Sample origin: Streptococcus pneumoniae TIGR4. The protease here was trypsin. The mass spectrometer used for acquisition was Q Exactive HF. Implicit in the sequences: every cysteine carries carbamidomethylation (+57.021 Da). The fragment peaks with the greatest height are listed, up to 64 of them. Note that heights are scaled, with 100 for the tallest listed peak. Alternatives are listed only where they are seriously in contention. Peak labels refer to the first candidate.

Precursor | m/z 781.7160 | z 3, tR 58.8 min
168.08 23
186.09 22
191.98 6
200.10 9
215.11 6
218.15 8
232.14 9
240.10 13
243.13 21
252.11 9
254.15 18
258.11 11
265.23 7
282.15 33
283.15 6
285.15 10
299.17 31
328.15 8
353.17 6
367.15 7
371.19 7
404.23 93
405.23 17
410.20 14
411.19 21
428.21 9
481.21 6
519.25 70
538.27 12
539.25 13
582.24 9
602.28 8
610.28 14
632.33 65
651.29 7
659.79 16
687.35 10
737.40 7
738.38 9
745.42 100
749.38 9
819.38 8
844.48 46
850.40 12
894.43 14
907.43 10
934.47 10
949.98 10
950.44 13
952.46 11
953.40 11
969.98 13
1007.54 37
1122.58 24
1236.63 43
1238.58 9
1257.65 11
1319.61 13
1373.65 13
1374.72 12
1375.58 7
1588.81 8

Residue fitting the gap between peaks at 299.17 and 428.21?
A difference of 129.04 is observed; it matches glutamate (E), residue mass 129.04.

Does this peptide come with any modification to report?
No modifications to list.

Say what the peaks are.
232.14,y2
404.23,y4
519.25,y5
632.33,y6
745.42,y7
844.48,y8
1007.54,y9
1122.58,y10
1236.63,y11
687.35,y12^2+
894.43,y16^2+
186.09,b2
299.17,b3
428.21,b4
215.11,y2-NH3
850.40,y15-NH3^2+
168.08,b2-H2O
282.15,b3-NH3
410.20,b4-H2O
411.19,b4-NH3
538.27,b5-H2O
539.25,b5-NH3
610.28,b6-NH3
952.46,b9-H2O
602.28,b11-H2O^2+
659.79,b12-H2O^2+
200.10,internal QA
240.10,internal EQ-H2O
243.13,internal LE
258.11,internal EQ
371.19,internal LEQ
481.21,internal QTNH

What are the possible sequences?
- QGLEQAQTNHNDYVLIDTAGR (confidence 99%)

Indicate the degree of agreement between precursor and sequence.
Error +0.5 ppm vs. calculated m/z 781.7156.

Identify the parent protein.
Signal recognition particle protein (ffh, A0A0H2UQC2), residues 175 to 195.

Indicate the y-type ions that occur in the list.
y2, y4, y5, y6, y7, y8, y9, y10, y11, y12 and y16.